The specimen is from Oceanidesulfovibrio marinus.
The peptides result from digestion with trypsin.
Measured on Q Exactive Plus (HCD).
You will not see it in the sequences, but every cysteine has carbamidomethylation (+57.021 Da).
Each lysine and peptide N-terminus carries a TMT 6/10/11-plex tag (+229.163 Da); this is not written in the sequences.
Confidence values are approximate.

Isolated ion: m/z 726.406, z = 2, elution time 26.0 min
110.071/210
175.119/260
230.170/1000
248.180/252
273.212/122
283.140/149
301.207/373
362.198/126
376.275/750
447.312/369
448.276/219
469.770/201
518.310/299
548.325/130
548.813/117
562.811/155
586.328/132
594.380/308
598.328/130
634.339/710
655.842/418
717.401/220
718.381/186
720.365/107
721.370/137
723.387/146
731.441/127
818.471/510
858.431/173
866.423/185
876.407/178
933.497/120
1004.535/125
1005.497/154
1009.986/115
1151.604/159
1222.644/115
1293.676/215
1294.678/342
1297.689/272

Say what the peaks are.
| m/z | ion |
|---|---|
| 376.275 | y1+ +K |
| 447.312 | y2+ +A |
| 594.380 | y3+ +F |
| 731.441 | y4+ +H |
| 818.471 | y5+ +S |
| 933.497 | y6+ +D |
| 1004.535 | y7+ +A |
| 1151.604 | y8+ +F |
| 301.207 | b1+ +A |
| 448.276 | b2+ +F |
| 634.339 | b4+ +AD |
| 721.370 | b5+ +S |
| 858.431 | b6+ +H |
| 1005.497 | b7+ +F |
| 273.212 | a1+ |
| 717.401 | precursor-H2O++ |
| 110.071 | immonium H |
| 230.170 | whole tag |

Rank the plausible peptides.
* AFADSHFAK: 0.99

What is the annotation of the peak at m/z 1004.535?
What appears at m/z 1004.535 is y7+, namely the last 7 residues (ADSHFAK), charge 1+.

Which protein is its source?
MBL fold metallo-hydrolase (DQK91_14995, A0A6P1ZEC7), residues 156 to 164.